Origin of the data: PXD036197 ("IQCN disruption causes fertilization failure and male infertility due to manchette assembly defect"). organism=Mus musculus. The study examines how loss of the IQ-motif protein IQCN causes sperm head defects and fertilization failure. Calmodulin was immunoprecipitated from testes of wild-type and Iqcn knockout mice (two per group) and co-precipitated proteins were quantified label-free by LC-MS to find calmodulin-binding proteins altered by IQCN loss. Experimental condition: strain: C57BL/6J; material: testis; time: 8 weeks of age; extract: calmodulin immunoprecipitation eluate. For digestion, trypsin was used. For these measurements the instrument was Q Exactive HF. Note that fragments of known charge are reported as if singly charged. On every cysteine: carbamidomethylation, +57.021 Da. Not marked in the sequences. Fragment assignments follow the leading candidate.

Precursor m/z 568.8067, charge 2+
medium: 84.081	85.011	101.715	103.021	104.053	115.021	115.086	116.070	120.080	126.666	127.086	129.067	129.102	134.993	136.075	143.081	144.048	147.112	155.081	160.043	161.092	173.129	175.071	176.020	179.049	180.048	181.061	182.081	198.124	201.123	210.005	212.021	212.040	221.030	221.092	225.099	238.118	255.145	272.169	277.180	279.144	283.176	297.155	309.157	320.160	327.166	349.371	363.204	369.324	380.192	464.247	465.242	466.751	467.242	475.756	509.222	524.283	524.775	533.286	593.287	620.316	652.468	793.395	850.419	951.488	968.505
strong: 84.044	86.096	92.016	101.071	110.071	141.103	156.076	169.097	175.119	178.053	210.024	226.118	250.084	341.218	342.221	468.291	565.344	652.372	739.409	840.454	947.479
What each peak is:
* 175.119 = y1
* 468.291 = y4
* 565.344 = y5
* 283.176 = y5²⁺
* 652.372 = y6
* 739.409 = y7
* 840.454 = y8
* 968.505 = y9
* 533.286 = y10²⁺
* 169.097 = b2
* 297.155 = b3
* 951.488 = y9-NH3
* 475.756 = y9-H2O²⁺
* 524.283 = y10-H2O²⁺
* 524.775 = y10-NH3²⁺
* 279.144 = b3-H2O
* 380.192 = b4-H2O
* 141.103 = a2
* 309.157 = internal PQT-H2O
* 327.166 = internal PQT
* 84.044 = Imm-Q-NH3
* 101.071 = Imm-Q
Top candidate: APQTSSPPPVR (prob. 98%)
Error: +0.2 ppm; Share of listed intensity explained: 35%; Cleavages seen: 8 of 10; Source protein: Serine/arginine repetitive matrix protein 1 (Srrm1, Q52KI8); Taxon: Mus musculus; Order taken from the database: P8-V10